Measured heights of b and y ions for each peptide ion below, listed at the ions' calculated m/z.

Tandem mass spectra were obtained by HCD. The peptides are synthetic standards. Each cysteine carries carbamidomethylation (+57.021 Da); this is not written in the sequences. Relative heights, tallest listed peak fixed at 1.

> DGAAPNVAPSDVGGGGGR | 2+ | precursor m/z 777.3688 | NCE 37
pic 173.056 / 0.203 <b2>
pic 175.119 / 0.047 <y1>
pic 232.140 / 0.010 <y2>
pic 244.093 / 0.471 <b3>
pic 289.162 / 0.014 <y3>
pic 315.130 / 0.051 <b4>
pic 403.205 / 0.026 <y5>
pic 429.707 / 0.040 <y10²⁺>
pic 460.226 / 0.083 <y6>
pic 559.295 / 0.383 <y7>
pic 620.307 / 0.016 <y14²⁺>
pic 625.294 / 0.033 <b7>
pic 674.322 / 0.044 <y8>
pic 696.331 / 0.013 <b8>
pic 761.354 / 0.057 <y9>
pic 858.406 / 1.000 <y10>
pic 929.444 / 0.522 <y11>
pic 1028.512 / 0.124 <y12>
pic 1142.555 / 0.086 <y13>
pic 1239.608 / 0.290 <y14>

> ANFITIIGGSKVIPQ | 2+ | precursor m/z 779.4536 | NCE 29
pic 147.076 / 0.087 <y1>
pic 186.087 / 0.052 <b2>
pic 244.129 / 1.000 <y2>
pic 333.156 / 0.128 <b3>
pic 357.213 / 0.037 <y3>
pic 446.240 / 0.038 <b4>
pic 456.282 / 0.002 <y4>
pic 506.314 / 0.002 <y10²⁺>
pic 547.287 / 0.046 <b5>
pic 551.816 / 0.002 <b11²⁺>
pic 584.377 / 0.009 <y5>
pic 660.372 / 0.045 <b6>
pic 671.409 / 0.008 <y6>
pic 728.430 / 0.033 <y7>
pic 773.456 / 0.029 <b7>
pic 785.452 / 0.095 <y8>
pic 830.477 / 0.009 <b8>
pic 887.499 / 0.006 <b9>
pic 898.536 / 0.069 <y9>
pic 974.531 / 0.011 <b10>
pic 1011.620 / 0.022 <y10>
pic 1102.625 / 0.014 <b11>
pic 1112.667 / 0.048 <y11>
pic 1201.694 / 0.114 <b12>
pic 1225.751 / 0.008 <y12>
pic 1314.778 / 0.278 <b13>

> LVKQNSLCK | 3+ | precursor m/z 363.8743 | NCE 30
pic 147.113 / 1.000 <y1>
pic 213.160 / 0.036 <b2>
pic 307.143 / 0.394 <y2>
pic 420.228 / 0.152 <y3>
pic 439.232 / 0.369 <y7²⁺>
pic 469.313 / 0.023 <b4>
pic 488.766 / 0.139 <y8²⁺>
pic 507.260 / 0.140 <y4>
pic 621.302 / 0.131 <y5>
pic 749.361 / 0.248 <y6>
pic 877.456 / 0.021 <y7>

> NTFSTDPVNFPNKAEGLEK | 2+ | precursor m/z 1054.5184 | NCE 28
pic 147.113 / 0.067 <y1>
pic 216.098 / 0.218 <b2>
pic 276.155 / 0.134 <y2>
pic 363.166 / 0.215 <b3>
pic 389.239 / 0.049 <y3>
pic 446.261 / 0.304 <y4>
pic 450.198 / 0.164 <b4>
pic 551.246 / 0.021 <b5>
pic 575.304 / 0.156 <y5>
pic 646.341 / 0.155 <y6>
pic 666.273 / 0.618 <b6>
pic 721.886 / 1.000 <y13²⁺>
pic 774.436 / 0.062 <y7>
pic 779.399 / 0.152 <y14²⁺>
pic 829.923 / 0.107 <y15²⁺>
pic 862.394 / 0.123 <b8>
pic 873.439 / 0.465 <y16²⁺>
pic 888.479 / 0.024 <y8>
pic 946.973 / 0.377 <y17²⁺>
pic 976.437 / 0.081 <b9>
pic 981.466 / 0.077 <b18²⁺>
pic 985.531 / 0.618 <y9>
pic 997.497 / 0.157 <y18²⁺>
pic 1123.505 / 0.195 <b10>
pic 1132.600 / 0.275 <y10>
pic 1246.643 / 0.261 <y11>
pic 1345.711 / 0.022 <y12>
pic 1442.764 / 0.888 <y13>
pic 1533.733 / 0.048 <b14>
pic 1557.791 / 0.076 <y14>
pic 1658.838 / 0.043 <y15>
pic 1662.776 / 0.024 <b15>
pic 1745.870 / 0.044 <y16>

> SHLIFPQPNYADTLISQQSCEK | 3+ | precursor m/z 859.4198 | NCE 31
pic 147.113 / 0.068 <y1>
pic 225.098 / 0.223 <b2>
pic 338.182 / 0.444 <b3>
pic 436.186 / 0.152 <y3>
pic 451.266 / 0.356 <b4>
pic 523.218 / 0.305 <y4>
pic 598.335 / 0.505 <b5>
pic 599.306 / 0.221 <b10²⁺>
pic 651.277 / 0.196 <y5>
pic 695.388 / 0.052 <b6>
pic 742.862 / 0.134 <b13²⁺>
pic 779.335 / 0.160 <y6>
pic 799.404 / 0.041 <b14²⁺>
pic 823.446 / 0.534 <b7>
pic 866.367 / 1.000 <y7>
pic 979.451 / 0.675 <y8>
pic 1034.542 / 0.061 <b9>
pic 1092.535 / 0.158 <y9>
pic 1193.583 / 0.117 <y10>
pic 1197.605 / 0.048 <b10>
pic 1268.642 / 0.052 <b11>
pic 1308.610 / 0.221 <y11>
pic 1379.647 / 0.125 <y12>
pic 1383.669 / 0.047 <b12>

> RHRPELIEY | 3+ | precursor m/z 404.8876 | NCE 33
pic 182.081 / 0.633 <y1>
pic 225.638 / 0.013 <b3²⁺>
pic 274.164 / 0.020 <b4²⁺>
pic 294.167 / 0.022 <b2>
pic 338.686 / 1.000 <b5²⁺>
pic 395.228 / 0.607 <b6²⁺>
pic 450.268 / 0.018 <b3>
pic 451.770 / 0.336 <b7²⁺>
pic 516.291 / 0.373 <b8²⁺>
pic 676.364 / 0.020 <b5>
pic 789.448 / 0.034 <b6>
pic 902.532 / 0.009 <b7>

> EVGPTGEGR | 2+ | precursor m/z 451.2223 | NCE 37
pic 175.119 / 0.528 <y1>
pic 229.118 / 0.029 <b2>
pic 232.140 / 0.385 <y2>
pic 308.656 / 0.296 <y6²⁺>
pic 337.167 / 0.047 <y7²⁺>
pic 361.183 / 0.086 <y3>
pic 418.204 / 0.643 <y4>
pic 519.252 / 0.648 <y5>
pic 616.305 / 0.241 <y6>
pic 673.326 / 1.000 <y7>

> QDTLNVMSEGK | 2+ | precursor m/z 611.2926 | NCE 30
pic 147.113 / 0.562 <y1>
pic 204.134 / 0.905 <y2>
pic 244.093 / 0.583 <b2>
pic 333.177 / 0.097 <y3>
pic 420.209 / 0.589 <y4>
pic 551.249 / 0.878 <y5>
pic 650.318 / 0.712 <y6>
pic 764.361 / 1.000 <y7>
pic 877.445 / 0.256 <y8>
pic 978.492 / 0.531 <y9>
pic 1075.472 / 0.113 <b10>
pic 1093.519 / 0.128 <y10>

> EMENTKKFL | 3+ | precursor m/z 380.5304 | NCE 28
pic 132.102 / 0.706 <y1>
pic 261.090 / 0.089 <b2>
pic 279.170 / 0.199 <y2>
pic 318.708 / 0.161 <y5²⁺>
pic 375.729 / 0.432 <y6²⁺>
pic 407.265 / 0.260 <y3>
pic 440.250 / 1.000 <y7²⁺>
pic 505.771 / 0.470 <y8²⁺>
pic 535.360 / 0.169 <y4>
pic 636.408 / 0.216 <y5>
pic 750.451 / 0.066 <y6>
pic 879.493 / 0.078 <y7>

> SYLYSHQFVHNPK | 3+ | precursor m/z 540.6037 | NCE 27
pic 147.113 / 0.011 <y1>
pic 244.166 / 0.088 <y2>
pic 251.103 / 0.287 <b2>
pic 358.208 / 0.048 <y3>
pic 364.187 / 0.050 <b3>
pic 435.235 / 0.005 <y7²⁺>
pic 495.267 / 0.044 <y4>
pic 503.764 / 0.093 <y8²⁺>
pic 547.281 / 0.187 <y9²⁺>
pic 594.336 / 0.026 <y5>
pic 628.812 / 0.444 <y10²⁺>
pic 685.354 / 1.000 <y11²⁺>
pic 741.404 / 0.050 <y6>
pic 766.886 / 0.038 <y12²⁺>
pic 869.463 / 0.039 <y7>
pic 1006.522 / 0.007 <y8>
pic 1093.554 / 0.014 <y9>